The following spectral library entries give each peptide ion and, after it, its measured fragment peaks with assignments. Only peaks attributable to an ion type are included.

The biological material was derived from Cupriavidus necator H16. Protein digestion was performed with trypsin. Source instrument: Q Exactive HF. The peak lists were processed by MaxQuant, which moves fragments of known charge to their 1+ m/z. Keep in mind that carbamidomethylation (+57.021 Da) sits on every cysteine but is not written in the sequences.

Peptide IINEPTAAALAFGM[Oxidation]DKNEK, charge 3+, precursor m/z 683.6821
102.055 87 immonium E
120.081 130 immonium F
129.102 250 y1-H2O
130.087 38 y1-NH3
143.082 29 internal AA
147.113 74 y1
171.113 98 internal PT-CO
173.092 25 internal TA
181.097 114 internal PT-H2O
185.129 25 internal AL
199.108 98 internal PT
199.181 999 a2
214.118 48 internal AAA
216.098 171 internal NE-CO
226.082 130 internal NE-H2O
227.176 277 b2
228.135 83 internal IN
244.093 222 internal NE
244.129 50 internal DK
252.134 131 internal PTA-H2O
258.145 39 y2-H2O
270.145 141 internal PTA
276.158 33 y2
327.206 30 internal AAAL
341.181 135 internal PTAA
341.222 113 b3
357.177 51 internal INE
390.198 51 y3
412.217 90 internal PTAAA
518.292 54 y4
525.303 55 internal PTAAAL
773.377 61 y7-CH4SO
837.371 102 y7
920.443 60 y8-CH4SO
984.439 157 y8
991.486 95 y9-CH4SO
1055.485 84 y9
1168.562 117 y10
1175.603 54 y11-CH4SO
1239.615 40 y11
1310.634 37 y12
Confidence in the match: 0.99

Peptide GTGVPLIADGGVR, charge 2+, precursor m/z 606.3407
131.082 61 a2
141.066 184 b2-H2O
159.077 95 b2
175.119 175 y1
198.087 609 b3-H2O
216.098 124 b3
287.171 352 a4
315.165 101 b4
388.228 267 y4
503.257 70 y5
574.296 112 y6
687.377 118 y7
800.459 93 y8
880.495 59 y9-NH3
897.518 999 y9
Confidence in the match: 0.99

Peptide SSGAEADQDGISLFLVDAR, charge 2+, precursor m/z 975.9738
101.072 102 immonium Q
102.056 111 immonium E
129.066 165 internal GA
145.061 37 internal SG
147.077 69 a2
157.062 42 b2-H2O
158.093 64 y1-NH3
173.093 45 internal AE-CO
175.119 221 y1
201.088 127 internal AE
214.083 291 b3-H2O
216.099 45 internal SGA
232.093 226 b3
244.093 95 internal DQ
246.156 999 y2
258.109 132 internal GAE
275.135 85 a4
285.121 48 b4-H2O
303.131 164 b4
329.148 43 internal GAEA
361.183 289 y3
387.152 37 internal AEAD
404.178 38 a5
414.162 92 b5-H2O
432.173 75 b5
460.250 124 y4
485.200 45 b6-H2O
573.337 151 y5
720.409 130 y6
833.487 86 y7
920.522 422 y8
1090.633 399 y10
1205.654 293 y11
1333.711 178 y12
1519.781 187 y14
1648.823 68 y15
Confidence in the match: 0.99